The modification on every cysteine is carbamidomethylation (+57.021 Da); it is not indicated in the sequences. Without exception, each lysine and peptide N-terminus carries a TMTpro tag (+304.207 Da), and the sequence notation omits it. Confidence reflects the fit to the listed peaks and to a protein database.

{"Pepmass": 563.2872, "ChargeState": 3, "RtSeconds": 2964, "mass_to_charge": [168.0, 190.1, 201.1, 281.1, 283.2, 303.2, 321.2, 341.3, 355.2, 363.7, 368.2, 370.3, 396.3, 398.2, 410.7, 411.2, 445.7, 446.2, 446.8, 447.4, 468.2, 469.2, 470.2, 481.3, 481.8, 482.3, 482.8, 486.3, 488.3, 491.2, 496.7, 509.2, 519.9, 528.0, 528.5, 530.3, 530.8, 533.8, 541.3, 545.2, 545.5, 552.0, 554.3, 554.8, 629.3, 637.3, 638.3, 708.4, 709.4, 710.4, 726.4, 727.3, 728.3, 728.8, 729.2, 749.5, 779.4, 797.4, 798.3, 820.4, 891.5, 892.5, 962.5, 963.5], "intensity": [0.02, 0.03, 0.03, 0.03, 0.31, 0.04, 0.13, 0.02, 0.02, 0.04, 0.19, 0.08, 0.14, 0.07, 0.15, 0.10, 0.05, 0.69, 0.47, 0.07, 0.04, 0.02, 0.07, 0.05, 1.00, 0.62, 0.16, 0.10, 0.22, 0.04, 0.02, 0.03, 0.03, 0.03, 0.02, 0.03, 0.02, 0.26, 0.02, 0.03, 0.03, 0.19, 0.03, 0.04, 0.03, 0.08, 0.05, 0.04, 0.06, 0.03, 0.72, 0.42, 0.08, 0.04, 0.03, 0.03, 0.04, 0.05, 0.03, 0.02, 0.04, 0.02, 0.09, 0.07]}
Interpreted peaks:
y6	629.3
y7	726.4
y8	797.4
b4	749.5
b5	820.4
b5^2+	410.7
b6	891.5
b6^2+	446.2
b7	962.5
b7^2+	481.8
b8^2+	530.3
y2-17	201.1
y7 M+1	727.3
y8 M+1	798.3
b6 M+1	892.5
b7 M+1	963.5
ID: EVTDAAAPAPDQQA
How sure: 0.90
Other possibilities: none found
Modified residues: only the fixed ones | Formula: C65[13C]7H115N17[15N]2O27 | Share of listed intensity explained: 44% | Cleavages seen: 5 of 13 | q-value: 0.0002 | Protein match: Putative lipoprotein (KY5_3299c, A0A291Q9Z6) | Location: 209-222 | Observed mass: 1686.840 Da | Order not shown by the fragments: E1-D4, A9-A14

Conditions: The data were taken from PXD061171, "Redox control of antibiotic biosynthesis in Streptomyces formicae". The origin of the sample is Streptomyces formicae. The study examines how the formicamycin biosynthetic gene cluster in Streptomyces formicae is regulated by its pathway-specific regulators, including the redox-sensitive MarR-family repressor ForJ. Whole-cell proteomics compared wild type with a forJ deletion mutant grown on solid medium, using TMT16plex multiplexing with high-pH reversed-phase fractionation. Experimental condition: material: whole-cell biomass; medium: SFM agar; time: 5 days growth. The digesting enzyme was trypsin. Fragmentation: CID; instrument: Orbitrap Eclipse. Fragment tolerance: 0.5 m/z.